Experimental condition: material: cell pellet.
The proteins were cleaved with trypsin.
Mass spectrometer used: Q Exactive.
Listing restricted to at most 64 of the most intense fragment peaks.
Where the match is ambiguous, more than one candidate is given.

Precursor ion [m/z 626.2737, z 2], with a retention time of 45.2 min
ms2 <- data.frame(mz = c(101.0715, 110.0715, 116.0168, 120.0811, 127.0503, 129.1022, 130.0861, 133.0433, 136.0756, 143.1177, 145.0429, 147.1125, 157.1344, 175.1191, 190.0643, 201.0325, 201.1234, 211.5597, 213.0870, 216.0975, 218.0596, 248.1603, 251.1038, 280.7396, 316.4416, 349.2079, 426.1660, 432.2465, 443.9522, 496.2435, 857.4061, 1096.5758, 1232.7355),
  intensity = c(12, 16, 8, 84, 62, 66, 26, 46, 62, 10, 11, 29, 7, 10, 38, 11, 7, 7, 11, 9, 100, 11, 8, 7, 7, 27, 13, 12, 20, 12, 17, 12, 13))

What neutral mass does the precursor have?
1250.533 Da. Working: subtract the proton mass 1.00728 from the m/z, then multiply by 2.

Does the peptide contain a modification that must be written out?
Affirmative: carbamidomethylation on C1 and oxidation on M7.

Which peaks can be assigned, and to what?
218.06 -> b2, 120.08 -> imm. F, 129.10 -> y1-H2O, 136.08 -> imm. Y, 133.04 -> a1, 190.06 -> a2, 147.11 -> y1, 349.21 -> y3, 130.09 -> y1-NH3, 857.41 -> y7-CH4SO, 426.17 -> internal DYF, 496.24 -> y4, 432.25 -> y4-CH4SO, 248.16 -> y2

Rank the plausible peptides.
C(cam)GIDYFM(ox)TTK
Conf.: 99%
Could also be: nothing close

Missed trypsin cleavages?
None.

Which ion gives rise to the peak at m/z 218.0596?
mz=218.0596; ion=b2; description=the first 2 residues (CG), charge 1+

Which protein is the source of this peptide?
Alpha-mannosidase (FUT82_03790, A0AAE6ISU0, Treponema phagedenis), residues 370 to 379; the same sequence is also encoded elsewhere (other genes: 1).

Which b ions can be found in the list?
b2.